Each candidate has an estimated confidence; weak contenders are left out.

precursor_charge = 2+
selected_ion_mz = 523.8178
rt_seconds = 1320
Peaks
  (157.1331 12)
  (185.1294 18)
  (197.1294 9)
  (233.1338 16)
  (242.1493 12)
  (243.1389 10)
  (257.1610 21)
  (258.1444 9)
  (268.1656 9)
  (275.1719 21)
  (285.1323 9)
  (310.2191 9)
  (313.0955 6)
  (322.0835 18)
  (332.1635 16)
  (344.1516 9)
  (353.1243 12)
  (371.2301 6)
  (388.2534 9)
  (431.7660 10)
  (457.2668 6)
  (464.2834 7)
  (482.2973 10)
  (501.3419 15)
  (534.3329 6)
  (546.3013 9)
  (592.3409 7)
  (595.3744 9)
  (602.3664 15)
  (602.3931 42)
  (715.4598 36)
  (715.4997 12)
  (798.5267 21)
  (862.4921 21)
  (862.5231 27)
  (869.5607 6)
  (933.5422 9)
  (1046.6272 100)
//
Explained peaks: y2 275.1719, y3 388.2534, y4 501.3419, y5 602.3931, y6 715.4598, y7 862.4921, y8 933.5422, b2 185.1294, b3 332.1635, b5 546.3013, y2-18 257.1610, y2-17 258.1444, y3-17 371.2301, b3-64 268.1656, b5-64 482.2973, a2 157.1331, precursor 1046.6272
Best hit: LAM[+15.9949]LTLLQK (very high, 99%)
PTMs: oxidation on M3 | Chemical formula: C47H87N11O13S | Calculated monoisotopic mass: 1045.6206 Da | Precursor error: +0.5 ppm | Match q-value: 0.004 | Neutral mass: 1045.621 Da | Specificity: one end was not made by the enzyme

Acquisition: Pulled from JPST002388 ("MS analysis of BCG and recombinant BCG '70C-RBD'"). Conditions of this sample: organism: Mycobacterium bovis BCG; medium: Sauton medium; extract: SDS-PAGE gel band, in-gel trypsin digest. The digesting enzyme was trypsin. Source instrument: TripleTOF 5600.